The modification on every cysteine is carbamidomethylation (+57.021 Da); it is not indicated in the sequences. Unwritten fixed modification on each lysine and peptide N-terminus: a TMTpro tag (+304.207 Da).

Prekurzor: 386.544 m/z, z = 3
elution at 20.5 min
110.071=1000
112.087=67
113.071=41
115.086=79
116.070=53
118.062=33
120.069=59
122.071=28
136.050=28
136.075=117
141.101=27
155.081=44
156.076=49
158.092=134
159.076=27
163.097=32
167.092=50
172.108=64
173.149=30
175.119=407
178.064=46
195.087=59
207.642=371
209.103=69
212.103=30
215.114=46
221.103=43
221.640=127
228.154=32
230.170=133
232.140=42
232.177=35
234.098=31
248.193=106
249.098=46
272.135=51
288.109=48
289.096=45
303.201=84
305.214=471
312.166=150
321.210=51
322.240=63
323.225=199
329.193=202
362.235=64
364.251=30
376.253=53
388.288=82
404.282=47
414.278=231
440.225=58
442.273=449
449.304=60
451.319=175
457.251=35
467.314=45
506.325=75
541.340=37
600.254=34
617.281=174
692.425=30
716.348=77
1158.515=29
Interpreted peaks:
  175.119 y1
  232.140 y2
  329.193 y3
  457.251 y4
  617.281 y5
  716.348 y6
  442.273 b1
  221.640 b1(2+)
  541.340 b2
  158.092 y1-NH3
  215.114 y2-NH3
  312.166 y3-NH3
  440.225 y4-NH3
  600.254 y5-NH3
  414.278 a1
  155.081 internal PG
  289.096 internal CQ
  110.071 imm(H)
  112.087 imm(R-NH3)
  305.214 tag ion
Match: HVCQPGR - secure, 99%
PTMs: only the fixed ones | Formula: C42[13C]7H81N15[15N]2O13S | Calculated monoisotopic mass: 1156.6096 Da | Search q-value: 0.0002 | Neutral mass: 1156.610 Da | Order not shown by the fragments: none

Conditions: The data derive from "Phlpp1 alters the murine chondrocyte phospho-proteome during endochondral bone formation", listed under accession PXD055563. Source organism: Mus musculus. The sample: material: chondrocytes; extract: total protein (unenriched); fraction: 10. Protein digestion was performed with trypsin. The instrument in this experiment was Orbitrap Fusion Lumos.